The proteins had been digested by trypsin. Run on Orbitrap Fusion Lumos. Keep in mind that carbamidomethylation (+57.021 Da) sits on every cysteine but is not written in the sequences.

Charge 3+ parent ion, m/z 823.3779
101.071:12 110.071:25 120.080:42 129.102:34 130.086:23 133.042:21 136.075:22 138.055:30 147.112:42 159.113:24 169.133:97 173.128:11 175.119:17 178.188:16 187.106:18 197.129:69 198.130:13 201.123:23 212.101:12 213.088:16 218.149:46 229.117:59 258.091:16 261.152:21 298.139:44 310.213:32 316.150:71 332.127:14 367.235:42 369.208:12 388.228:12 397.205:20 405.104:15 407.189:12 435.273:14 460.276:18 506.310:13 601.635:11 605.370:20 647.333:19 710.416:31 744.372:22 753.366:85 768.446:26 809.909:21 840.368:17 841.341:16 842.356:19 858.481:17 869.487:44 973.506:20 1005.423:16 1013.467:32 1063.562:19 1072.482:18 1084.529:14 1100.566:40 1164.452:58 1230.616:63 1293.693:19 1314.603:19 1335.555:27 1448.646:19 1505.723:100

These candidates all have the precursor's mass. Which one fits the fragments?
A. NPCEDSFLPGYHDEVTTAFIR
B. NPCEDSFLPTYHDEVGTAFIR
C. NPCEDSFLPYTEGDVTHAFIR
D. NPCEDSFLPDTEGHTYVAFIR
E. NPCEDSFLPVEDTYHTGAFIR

Result: D, NPCEDSFLPDTEGHTYVAFIR. For the b and y ions, the match counts are 7 for A, 7 for B, 7 for C, 12 for D and 7 for E.

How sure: firm
Fragment matches: H immonium at 110.071, F immonium at 120.080, C(cam) immonium at 133.042, Y immonium at 136.075, y1 at 175.119, b2 at 212.101, internal CED at 405.104, y3 at 435.273, y4 at 506.310, y5 at 605.370, y11²⁺ at 647.333, y13-H2O²⁺ at 744.372, y13²⁺ at 753.366, y6 at 768.446, y14²⁺ at 809.909, y7 at 869.487, y9 at 1063.562, y13 at 1505.723